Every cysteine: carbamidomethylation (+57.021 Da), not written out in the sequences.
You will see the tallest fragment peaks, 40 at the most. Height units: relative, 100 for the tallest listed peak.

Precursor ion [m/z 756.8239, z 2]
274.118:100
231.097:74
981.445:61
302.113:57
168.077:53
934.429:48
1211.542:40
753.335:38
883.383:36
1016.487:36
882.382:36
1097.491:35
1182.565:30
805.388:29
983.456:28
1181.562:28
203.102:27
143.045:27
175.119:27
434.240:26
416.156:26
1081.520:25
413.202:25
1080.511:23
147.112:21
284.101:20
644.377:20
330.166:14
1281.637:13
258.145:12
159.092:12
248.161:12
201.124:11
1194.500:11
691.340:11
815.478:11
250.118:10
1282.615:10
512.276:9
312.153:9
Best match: DWNYENEQWTK [almost certain]
Mods: none
Observed mass: 1511.633 Da
Order not fixed by the main ion series: D1-W2, E7-Q8
Ions assigned:
* 147.112 = y1
* 159.092 = immonium W
* 248.161 = y2
* 274.118 = a2
* 284.101 = b2-H2O
* 302.113 = b2
* 416.156 = b3
* 434.240 = y3
* 691.340 = y5
* 805.388 = y6
* 934.429 = y7
* 1097.491 = y8
* 1194.500 = y9-NH3
* 1211.542 = y9
Looks chimeric with: TEVTVVEGMQFDR (2+), giving y1 175.119, b2 231.097, b3 330.166, y6 753.335, y7 882.382, y8 981.445, y9 1080.511, y10 1181.562

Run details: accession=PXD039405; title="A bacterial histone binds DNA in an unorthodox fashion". Recorded for this sample: organism: Bdellovibrio bacteriovorus; material: cells; extract: whole cell extract; method: Q Exactive, HCD, 120 min gradient. Protease for the digest: trypsin. Fragmented by HCD.